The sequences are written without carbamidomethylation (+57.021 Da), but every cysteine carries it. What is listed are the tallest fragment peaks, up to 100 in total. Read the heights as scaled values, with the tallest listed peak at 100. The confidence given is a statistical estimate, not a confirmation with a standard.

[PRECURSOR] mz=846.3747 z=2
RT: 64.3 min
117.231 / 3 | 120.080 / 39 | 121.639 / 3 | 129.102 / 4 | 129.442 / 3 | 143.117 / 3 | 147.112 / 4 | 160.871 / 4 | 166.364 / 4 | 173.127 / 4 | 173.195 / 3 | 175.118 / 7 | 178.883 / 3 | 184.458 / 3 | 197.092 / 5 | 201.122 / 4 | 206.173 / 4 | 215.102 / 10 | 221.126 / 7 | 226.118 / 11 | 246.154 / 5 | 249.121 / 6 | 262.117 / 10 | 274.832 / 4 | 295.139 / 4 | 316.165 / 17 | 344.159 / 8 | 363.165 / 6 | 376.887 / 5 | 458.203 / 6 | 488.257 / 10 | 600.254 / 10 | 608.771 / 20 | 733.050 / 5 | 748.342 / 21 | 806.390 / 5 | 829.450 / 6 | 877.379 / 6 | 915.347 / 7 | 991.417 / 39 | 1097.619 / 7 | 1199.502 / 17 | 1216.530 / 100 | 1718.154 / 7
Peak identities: 175.118 is y1; 246.154 is y2; 488.257 is y4; 748.342 is y6; 877.379 is y7; 991.417 is y8; 1216.530 is y10; 608.771 is y10++; 215.102 is b2; 1199.502 is y10-NH3; 600.254 is y10-NH3++; 197.092 is b2-H2O; 344.159 is b3-H2O; 458.203 is b4-H2O; 221.126 is int. TF-CO; 226.118 is int. PQ; 249.121 is int. TF; 262.117 is int. FN; 363.165 is int. TFN; 120.080 is imm. F
Assignment: (+42.01)-ATFNPQNEMENQAR, probability 99%
Modified residues: acetylation on the N-terminus; Monoisotopic mass: 1690.7369 Da; Intensity explained: 75%; Cleavages seen: 8 of 13; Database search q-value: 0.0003; Taxon: Saccharomyces cerevisiae; Stretches of unproven order: A1-T2, F3-N4, P5-Q6, M9-E10, N11-Q12

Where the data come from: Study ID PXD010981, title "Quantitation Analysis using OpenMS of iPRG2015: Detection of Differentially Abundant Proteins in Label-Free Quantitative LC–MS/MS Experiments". Organism of origin: Saccharomyces cerevisiae. Conditions of this sample: strain: S288c (ATCC 204508); material: tryptic digest of whole cells with spiked-in protein digests; spike-in mixture: sample 1. Proteins were proteolysed with trypsin. Instrument: Q Exactive; fragmentation: HCD.